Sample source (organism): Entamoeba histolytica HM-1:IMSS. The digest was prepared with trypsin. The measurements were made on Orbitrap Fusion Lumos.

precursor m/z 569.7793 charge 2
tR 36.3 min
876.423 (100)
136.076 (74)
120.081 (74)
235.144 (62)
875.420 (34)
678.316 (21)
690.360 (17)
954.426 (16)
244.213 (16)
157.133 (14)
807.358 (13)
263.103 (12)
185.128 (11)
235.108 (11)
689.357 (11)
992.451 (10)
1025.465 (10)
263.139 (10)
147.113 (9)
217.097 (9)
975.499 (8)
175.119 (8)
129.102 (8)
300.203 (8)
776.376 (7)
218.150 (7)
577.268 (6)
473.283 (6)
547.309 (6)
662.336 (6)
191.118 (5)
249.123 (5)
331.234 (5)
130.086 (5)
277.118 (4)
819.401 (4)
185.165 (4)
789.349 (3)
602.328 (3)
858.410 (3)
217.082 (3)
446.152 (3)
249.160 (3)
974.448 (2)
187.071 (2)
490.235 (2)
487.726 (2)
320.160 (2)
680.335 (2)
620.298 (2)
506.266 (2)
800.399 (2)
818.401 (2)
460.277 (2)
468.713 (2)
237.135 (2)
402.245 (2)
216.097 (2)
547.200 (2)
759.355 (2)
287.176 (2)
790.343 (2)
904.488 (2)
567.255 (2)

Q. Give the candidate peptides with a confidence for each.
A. IAFETSNNSR
Match probability: 99%

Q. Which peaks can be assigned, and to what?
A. y(1) +R at 175.12; y(4) +NNS at 490.24; y(5) +S at 577.27; y(6) +T at 678.32; y(7) +E at 807.36; y(8) +F at 954.43; y(9) +A at 1025.47; b(2) +IA at 185.13; y(7)-H2O at 789.35; y(8)-H2O++ at 468.71; a(2) at 157.13; imm. F at 120.08
Probably mixed in: YVGESEANIR/2 at m/z 569.28, with b(2) at 263.14; b(3) at 320.16; y(3) at 402.25; y(4) at 473.28; y(5) at 602.33; y(6) at 689.36; y(7) at 818.40; y(8) at 875.42